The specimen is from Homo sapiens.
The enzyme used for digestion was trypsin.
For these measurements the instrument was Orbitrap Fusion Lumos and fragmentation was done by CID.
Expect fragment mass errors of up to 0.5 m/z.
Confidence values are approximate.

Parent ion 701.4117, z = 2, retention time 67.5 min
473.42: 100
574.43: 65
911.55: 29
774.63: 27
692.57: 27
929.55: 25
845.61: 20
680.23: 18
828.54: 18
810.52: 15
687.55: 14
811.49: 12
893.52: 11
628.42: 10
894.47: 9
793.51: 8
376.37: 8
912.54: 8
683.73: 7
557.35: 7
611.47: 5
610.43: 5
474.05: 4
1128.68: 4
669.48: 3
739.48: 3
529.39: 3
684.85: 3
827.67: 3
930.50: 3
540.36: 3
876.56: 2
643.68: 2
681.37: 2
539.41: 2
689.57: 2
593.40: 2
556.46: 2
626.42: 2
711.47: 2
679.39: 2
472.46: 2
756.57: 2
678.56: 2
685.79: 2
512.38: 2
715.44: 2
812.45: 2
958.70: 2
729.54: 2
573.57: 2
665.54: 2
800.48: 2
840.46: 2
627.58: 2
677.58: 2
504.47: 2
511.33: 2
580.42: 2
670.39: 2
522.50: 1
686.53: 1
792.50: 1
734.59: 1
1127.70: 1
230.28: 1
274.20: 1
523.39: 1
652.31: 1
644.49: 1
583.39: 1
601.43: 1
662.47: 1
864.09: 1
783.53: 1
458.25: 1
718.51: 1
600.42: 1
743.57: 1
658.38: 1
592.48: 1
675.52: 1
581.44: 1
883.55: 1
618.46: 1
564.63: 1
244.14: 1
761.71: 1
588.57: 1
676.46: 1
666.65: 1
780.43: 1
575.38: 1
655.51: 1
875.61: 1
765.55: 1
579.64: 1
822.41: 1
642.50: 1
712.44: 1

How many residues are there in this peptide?
Residues: 11.

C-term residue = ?
Lysine, i.e. K.

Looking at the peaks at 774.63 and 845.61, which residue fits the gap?
gap=70.98; residue=alanine (A); residue mass=71.04

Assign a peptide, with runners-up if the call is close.
VTENLASLTPK[+229.1629] (prob. 99%)

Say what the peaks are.
y1+: 376.37
y2+: 473.42
a5+: 529.39
b5-H2O+: 539.41
b5-NH3+: 540.36
y3-H2O+: 556.46
b5+: 557.35
y3+: 574.43
y3+ isotope: 575.38
b6-H2O+: 610.43
b6-NH3+: 611.47
b6+: 628.42
y4-H2O+: 669.48
y4-H2O+ isotope: 670.39
y4+: 687.55
prec-H2O++: 692.57
y5+: 774.63
b8-H2O+: 810.52
y6-H2O+: 827.67
b8+: 828.54
y6+: 845.61
b9-H2O+: 911.55
b9+: 929.55
b9+ isotope: 930.50

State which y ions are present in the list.
y1, y2, y3, y4, y5 and y6.

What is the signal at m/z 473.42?
That's y2+ at m/z 473.42, in other words the last 2 residues (PK), charge 1+.